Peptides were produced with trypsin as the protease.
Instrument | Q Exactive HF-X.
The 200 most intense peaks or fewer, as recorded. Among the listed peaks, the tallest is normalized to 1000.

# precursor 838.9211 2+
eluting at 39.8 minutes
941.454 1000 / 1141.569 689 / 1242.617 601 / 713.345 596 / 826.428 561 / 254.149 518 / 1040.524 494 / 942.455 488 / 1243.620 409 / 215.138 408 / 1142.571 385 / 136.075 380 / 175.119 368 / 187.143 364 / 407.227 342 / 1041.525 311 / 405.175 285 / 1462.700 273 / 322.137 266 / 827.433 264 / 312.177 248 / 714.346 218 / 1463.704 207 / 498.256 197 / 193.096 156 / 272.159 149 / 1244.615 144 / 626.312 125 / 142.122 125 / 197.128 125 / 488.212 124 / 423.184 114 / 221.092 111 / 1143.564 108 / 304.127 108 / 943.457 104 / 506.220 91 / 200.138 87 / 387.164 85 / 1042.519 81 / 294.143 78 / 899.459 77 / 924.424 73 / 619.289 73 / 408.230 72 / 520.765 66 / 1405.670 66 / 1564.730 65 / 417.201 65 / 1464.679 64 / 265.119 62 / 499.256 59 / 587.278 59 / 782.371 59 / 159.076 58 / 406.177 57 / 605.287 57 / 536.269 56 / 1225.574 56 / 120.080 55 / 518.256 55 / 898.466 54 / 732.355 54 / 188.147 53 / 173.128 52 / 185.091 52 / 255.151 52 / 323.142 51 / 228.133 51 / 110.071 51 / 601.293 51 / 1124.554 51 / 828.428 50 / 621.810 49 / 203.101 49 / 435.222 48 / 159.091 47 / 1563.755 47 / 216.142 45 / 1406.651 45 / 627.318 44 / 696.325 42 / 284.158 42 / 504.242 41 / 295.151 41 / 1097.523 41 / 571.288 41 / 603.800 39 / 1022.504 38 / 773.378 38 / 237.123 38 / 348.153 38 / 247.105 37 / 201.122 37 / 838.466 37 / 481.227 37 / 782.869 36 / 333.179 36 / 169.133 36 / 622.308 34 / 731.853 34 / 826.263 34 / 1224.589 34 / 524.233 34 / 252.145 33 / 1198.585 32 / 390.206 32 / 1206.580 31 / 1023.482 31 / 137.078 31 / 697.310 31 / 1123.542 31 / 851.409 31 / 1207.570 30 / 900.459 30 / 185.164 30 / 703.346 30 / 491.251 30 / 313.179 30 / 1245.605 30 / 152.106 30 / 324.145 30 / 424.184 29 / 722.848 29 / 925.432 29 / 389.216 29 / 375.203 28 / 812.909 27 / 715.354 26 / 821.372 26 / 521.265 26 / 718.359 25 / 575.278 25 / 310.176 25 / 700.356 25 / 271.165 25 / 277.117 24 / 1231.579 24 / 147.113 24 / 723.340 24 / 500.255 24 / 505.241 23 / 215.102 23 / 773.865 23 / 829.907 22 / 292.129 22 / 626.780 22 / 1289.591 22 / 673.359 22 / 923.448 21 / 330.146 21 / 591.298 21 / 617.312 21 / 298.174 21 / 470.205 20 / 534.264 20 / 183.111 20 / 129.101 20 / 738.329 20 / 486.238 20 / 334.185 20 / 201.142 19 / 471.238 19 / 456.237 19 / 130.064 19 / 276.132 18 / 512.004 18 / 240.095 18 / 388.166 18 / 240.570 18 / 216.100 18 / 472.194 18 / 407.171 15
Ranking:
#1 ITGYTTVDISQWHR, probability 99%
Modified residues: none
Elemental formula: C75H113N21O23
Calculated monoisotopic mass: 1675.8318 Da
Precursor error: -2.5 ppm
Bonds covered: 13 of 13
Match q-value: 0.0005
Precursor neutral mass: 1675.828 Da
Residues the ladder does not order: none
Identified fragments:
y7	941.45
y9	1141.57
y10	1242.62
y5	713.35
y6	826.43
b3-H2O	254.15
y8	1040.52
y7 isotope	942.46
y10 isotope	1243.62
b2	215.14
y9 isotope	1142.57
imm Y	136.08
y1	175.12
a2	187.14
a4	407.23
y8 isotope	1041.53
y12	1462.70
int TGY	322.14
y6 isotope	827.43
y2	312.18
y5 isotope	714.35
y12 isotope	1463.70
y3	498.26
int GY-CO	193.10
b3	272.16
y10 2nd isotope	1244.62
y4	626.31
b2-H2O	197.13
int TGYT	423.18
int GY	221.09
int TGY-H2O	304.13
y7 2nd isotope	943.46
y8 2nd isotope	1042.52
y7-NH3	924.42
a4 isotope	408.23
y8++	520.77
y11	1405.67
int YT	265.12
y3 isotope	499.26
y13++	782.37
int TG	159.08
b5	536.27
b5-H2O	518.26
y12++ isotope	732.36
a2 isotope	188.15
int TV-CO	173.13
int TT-H2O	185.09
b3-H2O isotope	255.15
int TGY isotope	323.14
imm H	110.07
y10++	621.81
int TT	203.10
b4	435.22
imm W	159.09
y13	1563.76
b2 isotope	216.14
y4 isotope	627.32
y2-NH3	295.15
y9++	571.29
y8-H2O	1022.50
y13-H2O++	773.38
int YT-CO	237.12
int YT-H2O	247.11
int TV	201.12
y3-NH3	481.23
y13++ isotope	782.87
y10++ isotope	622.31
y12++	731.85
imm Y isotope	137.08
b8	851.41
y11++	703.35
y2 isotope	313.18
int WH	324.15
int TGYT isotope	424.18
y12-H2O++	722.85
y7-NH3 isotope	925.43
y5 2nd isotope	715.35
y8++ isotope	521.27
y12-NH3++	723.34
y3 2nd isotope	500.26
int VD	215.10
y13-NH3++	773.87
prec-H2O++	829.91
y7-H2O	923.45
int TV-H2O	183.11